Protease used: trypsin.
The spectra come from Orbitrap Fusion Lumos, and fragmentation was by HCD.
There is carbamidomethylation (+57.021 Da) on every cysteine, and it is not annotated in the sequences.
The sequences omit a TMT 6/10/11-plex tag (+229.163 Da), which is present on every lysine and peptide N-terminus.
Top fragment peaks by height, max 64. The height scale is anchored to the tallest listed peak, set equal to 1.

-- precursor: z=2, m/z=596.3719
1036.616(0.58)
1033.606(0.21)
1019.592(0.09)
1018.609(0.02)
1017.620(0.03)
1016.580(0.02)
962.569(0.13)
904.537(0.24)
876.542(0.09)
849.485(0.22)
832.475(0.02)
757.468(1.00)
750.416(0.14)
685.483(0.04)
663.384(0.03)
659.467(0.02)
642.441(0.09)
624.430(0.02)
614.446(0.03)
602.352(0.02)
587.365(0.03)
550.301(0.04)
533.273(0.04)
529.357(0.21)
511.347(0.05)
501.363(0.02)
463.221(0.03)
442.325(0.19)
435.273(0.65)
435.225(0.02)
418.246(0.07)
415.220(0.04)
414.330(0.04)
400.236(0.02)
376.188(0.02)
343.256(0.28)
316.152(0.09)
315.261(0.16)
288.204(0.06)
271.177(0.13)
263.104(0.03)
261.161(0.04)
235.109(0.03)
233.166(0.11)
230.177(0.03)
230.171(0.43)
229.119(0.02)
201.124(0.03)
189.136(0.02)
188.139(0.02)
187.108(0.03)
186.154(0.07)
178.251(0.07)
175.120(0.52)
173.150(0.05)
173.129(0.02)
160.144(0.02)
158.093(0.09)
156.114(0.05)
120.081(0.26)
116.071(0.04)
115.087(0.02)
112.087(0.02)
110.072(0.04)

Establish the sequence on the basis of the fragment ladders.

Charge 2+ and m/z 596.3719 put the neutral mass of the precursor at 1190.729 Da.

The y ions, taken from the C-terminus, build up from water plus a proton (19.018):
y1 175.120: +156.102 = R
y2 288.204: +113.084 = L/I
y3 435.273: +147.069 = F
y4 550.301: +115.028 = D
y5 663.384: +113.083 = L/I
y6 750.416: +87.032 = S
y7 849.485: +99.069 = V
Delta (MH+ - last y): 342.25 = L/I with the terminal +229.16

In the b series, reading runs from the N-terminus and begins at a proton (1.007):
b1 343.256: +342.249 = L/I with the terminal +229.16
b2 442.325: +99.069 = V
b3 529.357: +87.032 = S
b4 642.441: +113.084 = L/I
b5 757.468: +115.027 = D
b6 904.537: +147.069 = F
b7 1017.620: +113.083 = L/I
Going from the last b ion to the whole peptide (MH+ minus water): 156.11 = R

The match is the peptide LVSLDFIR. Its calculated mass is 1190.723 Da. Note that the steps do not separate L from I.

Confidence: very strong, 99%
Fragment ions: {"175.120": "y1", "288.204": "y2", "435.273": "y3", "550.301": "y4", "663.384": "y5", "750.416": "y6", "849.485": "y7", "343.256": "b1", "442.325": "b2", "529.357": "b3", "642.441": "b4", "757.468": "b5", "904.537": "b6", "1017.620": "b7", "158.093": "y1-NH3", "271.177": "y2-NH3", "418.246": "y3-NH3", "533.273": "y4-NH3", "511.347": "b3-H2O", "624.430": "b4-H2O", "315.261": "a1", "414.330": "a2", "501.363": "a3", "614.446": "a4", "876.542": "a6", "587.365": "precursor-H2O(2+)", "173.129": "int SL-CO", "187.108": "int VS", "201.124": "int SL", "229.119": "int LD", "233.166": "int FI-CO", "235.109": "int DF-CO", "261.161": "int FI", "263.104": "int DF", "316.152": "int SLD", "376.188": "int LDF", "415.220": "int VSLD", "463.221": "int SLDF", "112.087": "immonium R-NH3", "120.081": "immonium F", "230.171": "whole tag"}